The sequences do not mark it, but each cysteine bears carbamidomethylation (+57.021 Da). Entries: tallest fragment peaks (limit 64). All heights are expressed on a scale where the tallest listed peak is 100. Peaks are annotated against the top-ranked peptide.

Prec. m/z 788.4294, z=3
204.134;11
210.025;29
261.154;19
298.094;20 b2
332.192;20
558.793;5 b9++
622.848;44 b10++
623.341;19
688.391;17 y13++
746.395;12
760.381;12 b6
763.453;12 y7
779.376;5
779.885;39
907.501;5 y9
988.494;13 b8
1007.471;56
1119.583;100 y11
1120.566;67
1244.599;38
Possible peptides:
* HCIVHLIDKKPDGSPAVLHAR (90%)
Chemical formula: C104H171N33O28S
Calculated mass: 2362.2692 Da
Precursor error: -1.2 ppm
Share of listed intensity explained: 42%
Bond coverage: 7 of 20
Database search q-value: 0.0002
Protein: Nucleoid-associated protein PP_0973 (PP_0973, Q88P80)
Species: Pseudomonas putida
Precursor neutral mass: 2362.266 Da

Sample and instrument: The sample material stems from Pseudomonas putida KT2440. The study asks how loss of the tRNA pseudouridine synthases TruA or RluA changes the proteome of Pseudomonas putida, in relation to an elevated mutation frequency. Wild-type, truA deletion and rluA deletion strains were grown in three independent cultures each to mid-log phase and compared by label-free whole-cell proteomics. Sample details: strain: PaW85 (KT2440 isogenic); material: whole cells; genotype: rluA deletion; medium: M9 glucose + casamino acids; time: mid-log phase. The protease used was trypsin. The measurements were made on LTQ Orbitrap XL.